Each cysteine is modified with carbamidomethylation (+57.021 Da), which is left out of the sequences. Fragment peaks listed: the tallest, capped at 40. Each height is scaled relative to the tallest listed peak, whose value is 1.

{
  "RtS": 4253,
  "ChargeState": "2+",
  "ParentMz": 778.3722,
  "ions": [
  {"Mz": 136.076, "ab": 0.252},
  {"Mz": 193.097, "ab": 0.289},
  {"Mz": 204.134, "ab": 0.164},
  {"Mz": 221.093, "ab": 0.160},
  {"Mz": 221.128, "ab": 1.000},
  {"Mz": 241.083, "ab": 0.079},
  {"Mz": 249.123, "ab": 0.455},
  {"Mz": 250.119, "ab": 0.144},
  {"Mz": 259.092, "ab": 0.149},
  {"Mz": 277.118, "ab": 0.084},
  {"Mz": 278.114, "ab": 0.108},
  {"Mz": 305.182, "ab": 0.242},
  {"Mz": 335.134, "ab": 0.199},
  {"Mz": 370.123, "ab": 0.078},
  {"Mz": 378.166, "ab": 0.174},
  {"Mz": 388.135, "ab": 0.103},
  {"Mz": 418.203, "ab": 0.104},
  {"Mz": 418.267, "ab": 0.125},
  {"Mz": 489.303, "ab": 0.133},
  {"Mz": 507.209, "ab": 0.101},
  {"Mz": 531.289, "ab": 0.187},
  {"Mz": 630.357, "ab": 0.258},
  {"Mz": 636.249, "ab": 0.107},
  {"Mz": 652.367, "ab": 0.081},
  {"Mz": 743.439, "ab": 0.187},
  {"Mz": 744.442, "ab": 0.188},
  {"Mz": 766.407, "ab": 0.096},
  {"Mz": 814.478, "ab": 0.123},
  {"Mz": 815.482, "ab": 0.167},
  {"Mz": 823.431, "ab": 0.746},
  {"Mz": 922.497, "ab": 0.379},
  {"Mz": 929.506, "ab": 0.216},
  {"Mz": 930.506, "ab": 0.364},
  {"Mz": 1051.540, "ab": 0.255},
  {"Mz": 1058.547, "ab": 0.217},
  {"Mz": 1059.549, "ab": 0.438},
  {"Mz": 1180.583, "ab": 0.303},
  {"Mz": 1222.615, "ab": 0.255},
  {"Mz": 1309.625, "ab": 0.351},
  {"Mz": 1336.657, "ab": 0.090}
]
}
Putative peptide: GYNYEDAIVLNER [99%]
Modified residues: none
Chemical formula: C68H102N18O24
Theoretical neutral mass: 1554.7314 Da
Cleavages seen: 9 of 12
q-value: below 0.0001
Neutral mass: 1554.730 Da
Peak labels: 418.203 is y3, 531.289 is y4, 630.357 is y5, 743.439 is y6, 814.478 is y7, 929.506 is y8, 1058.547 is y9, 221.093 is b2, 335.134 is b3, 193.097 is a2, 136.076 is Imm-Y

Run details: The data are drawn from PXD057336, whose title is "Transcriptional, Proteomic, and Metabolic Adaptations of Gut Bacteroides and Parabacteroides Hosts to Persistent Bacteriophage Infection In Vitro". The proteins were cleaved with trypsin. Run on Orbitrap Exploris 480, fragmented with HCD.